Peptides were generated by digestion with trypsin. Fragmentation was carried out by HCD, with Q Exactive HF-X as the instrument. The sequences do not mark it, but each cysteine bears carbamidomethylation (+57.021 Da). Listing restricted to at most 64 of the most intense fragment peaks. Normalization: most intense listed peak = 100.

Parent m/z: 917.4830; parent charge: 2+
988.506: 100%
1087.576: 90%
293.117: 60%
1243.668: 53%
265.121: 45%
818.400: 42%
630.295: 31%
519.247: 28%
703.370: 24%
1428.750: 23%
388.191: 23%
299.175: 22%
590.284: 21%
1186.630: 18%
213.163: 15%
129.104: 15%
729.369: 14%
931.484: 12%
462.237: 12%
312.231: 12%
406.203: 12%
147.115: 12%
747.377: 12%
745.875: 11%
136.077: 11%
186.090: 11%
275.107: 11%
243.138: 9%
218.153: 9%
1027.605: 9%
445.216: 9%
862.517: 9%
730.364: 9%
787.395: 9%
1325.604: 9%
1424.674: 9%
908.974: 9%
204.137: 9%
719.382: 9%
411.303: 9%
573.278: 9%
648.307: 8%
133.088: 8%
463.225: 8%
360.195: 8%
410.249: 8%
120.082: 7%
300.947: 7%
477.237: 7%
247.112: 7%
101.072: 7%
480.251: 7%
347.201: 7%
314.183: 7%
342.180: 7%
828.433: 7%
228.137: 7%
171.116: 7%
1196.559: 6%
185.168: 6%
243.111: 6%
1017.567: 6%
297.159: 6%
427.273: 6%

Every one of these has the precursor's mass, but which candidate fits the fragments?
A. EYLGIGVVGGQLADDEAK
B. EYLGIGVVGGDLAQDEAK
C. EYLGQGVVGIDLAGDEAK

C, i.e. EYLGQGVVGIDLAGDEAK. b and y ions matched to peaks: 7 for A, 7 for B and 16 for C.

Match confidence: 0.90
Assigned peaks: 147.115 = y1; 218.153 = y2; 347.201 = y3; 519.247 = y5; 590.284 = y6; 703.370 = y7; 818.400 = y8; 931.484 = y9; 988.506 = y10; 1087.576 = y11; 1243.668 = y13; 1428.750 = y15; 293.117 = b2; 406.203 = b3; 463.225 = b4; 648.307 = b6; 747.377 = b7; 129.104 = y1-H2O; 275.107 = b2-H2O; 388.191 = b3-H2O; 445.216 = b4-H2O; 573.278 = b5-H2O; 630.295 = b6-H2O; 729.369 = b7-H2O; 828.433 = b8-H2O; 265.121 = a2; 719.382 = a7; 171.116 = LG internal; 186.090 = GQ internal; 243.111 = GQG internal; 299.175 = LGQ internal; 342.180 = GQGV internal; 462.237 = YLGQ internal; 101.072 = imm. Q; 136.077 = imm. Y